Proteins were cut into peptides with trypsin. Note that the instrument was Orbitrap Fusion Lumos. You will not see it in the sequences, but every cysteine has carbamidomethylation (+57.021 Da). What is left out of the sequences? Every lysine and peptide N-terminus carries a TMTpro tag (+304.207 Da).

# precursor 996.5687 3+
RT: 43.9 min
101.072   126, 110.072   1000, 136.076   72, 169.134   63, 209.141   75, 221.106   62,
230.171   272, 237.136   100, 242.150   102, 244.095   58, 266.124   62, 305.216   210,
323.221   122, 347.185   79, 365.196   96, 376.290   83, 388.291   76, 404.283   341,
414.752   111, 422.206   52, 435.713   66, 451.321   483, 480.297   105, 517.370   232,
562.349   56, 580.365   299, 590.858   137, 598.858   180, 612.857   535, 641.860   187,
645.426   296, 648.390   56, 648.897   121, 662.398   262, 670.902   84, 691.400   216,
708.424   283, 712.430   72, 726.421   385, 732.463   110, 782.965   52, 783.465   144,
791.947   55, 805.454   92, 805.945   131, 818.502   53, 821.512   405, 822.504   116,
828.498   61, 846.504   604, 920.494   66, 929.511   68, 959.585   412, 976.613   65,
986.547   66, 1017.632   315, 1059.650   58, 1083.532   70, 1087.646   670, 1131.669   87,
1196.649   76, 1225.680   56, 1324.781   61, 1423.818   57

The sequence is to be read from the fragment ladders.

Precursor m/z 996.5687 at 3+ works out to 2986.684 Da neutral mass.

y ions in order from the C-terminus, measured from water plus a proton (19.018):
y1 451.321: +432.303 = K(+304.21)
y2 580.365: +129.044 = E
y3 708.424: +128.059 = Q
y4 821.512: +113.088 = L/I
y6 1017.632: +196.120 = maybe P + V; order not shown
y7 1131.669: +114.037 = N
Gap between the last y ion and the whole peptide (MH+): 1856.02 = an unread stretch

b ladder from the N-terminus, baseline proton = 1.007:
b1 404.283: +403.276 = V with the terminal +304.21
b2 517.370: +113.087 = L/I
b3 645.426: +128.056 = Q
b4 732.463: +87.037 = S
b5 846.504: +114.041 = N
b6 959.585: +113.081 = L/I
b7 1087.646: +128.061 = Q

Given the precursor mass, the b ion at 1087.646 and the y ion at 1131.669 break bonds that are 769.38 apart: an unread stretch

Combined: VLQSNLQ<gap 769.38>N<gap 196.120>LQEK. These steps give only the mass of each gap. Any L could be I.

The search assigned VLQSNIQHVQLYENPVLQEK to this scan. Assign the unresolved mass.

769.38: HVQLYE, 769.376 by calculation
196.120: PV, 196.121 by calculation
Whole peptide: calculated 2986.674 Da, measured 2986.684.

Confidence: very high, 99%
Peak identities: 101.072 is immonium Q, 110.072 is immonium H, 136.076 is immonium Y, 209.141 is internal HV-CO, 237.136 is internal HV, 242.150 is internal LQ, 244.095 is internal EN, 266.124 is internal QH, 305.216 is intact tag, 365.196 is internal QHV, 376.290 is a1, 404.283 is b1, 451.321 is y1, 517.370 is b2, 562.349 is y2-H2O, 580.365 is y2, 612.857 is b8 2+, 645.426 is b3, 662.398 is b9 2+, 691.400 is y3-NH3, 708.424 is y3, 726.421 is b10 2+, 732.463 is b4, 782.965 is b11 2+, 821.512 is y4, 828.498 is b5-H2O, 846.504 is b5, 959.585 is b6, 1017.632 is y6, 1059.650 is a7, 1087.646 is b7, 1131.669 is y7